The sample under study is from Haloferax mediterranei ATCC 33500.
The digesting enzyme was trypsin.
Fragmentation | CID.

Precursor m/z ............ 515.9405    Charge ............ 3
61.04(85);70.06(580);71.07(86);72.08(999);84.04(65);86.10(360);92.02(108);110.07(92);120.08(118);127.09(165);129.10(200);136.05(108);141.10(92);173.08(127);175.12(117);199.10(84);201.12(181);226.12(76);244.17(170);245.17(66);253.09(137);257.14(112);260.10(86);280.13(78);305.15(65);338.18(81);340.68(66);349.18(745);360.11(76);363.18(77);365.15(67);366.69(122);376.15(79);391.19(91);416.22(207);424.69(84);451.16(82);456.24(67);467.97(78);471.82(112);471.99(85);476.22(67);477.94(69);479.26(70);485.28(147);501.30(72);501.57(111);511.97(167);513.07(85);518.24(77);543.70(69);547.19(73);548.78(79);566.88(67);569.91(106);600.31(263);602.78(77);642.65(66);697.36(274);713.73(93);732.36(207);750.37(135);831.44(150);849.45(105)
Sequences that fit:
- HDLPSLSVPDGVPGR (0.90)
Calculated monoisotopic mass: 1544.7947 Da | Precursor mass error: +3.2 ppm | Intensity explained: 54% | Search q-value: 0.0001 | Species: Haloferax mediterranei | Precursor neutral mass: 1544.800 Da | Order not shown by the fragments: H1-D2, L3-S7, G11-G14
What each peak is: 70.06 immonium P, 71.07 immonium P isotope, 72.08 immonium V, 86.10 immonium L/I, 110.07 immonium H, 175.12 y1, 253.09 b2, 338.18 a3, 340.68 y7-NH3++, 349.18 y7++, 366.69 b7-H2O++, 416.22 b8-H2O++, 485.28 y5, 600.31 y6, 697.36 y7, 732.36 b7-H2O, 750.37 b7, 831.44 b8-H2O, 849.45 b8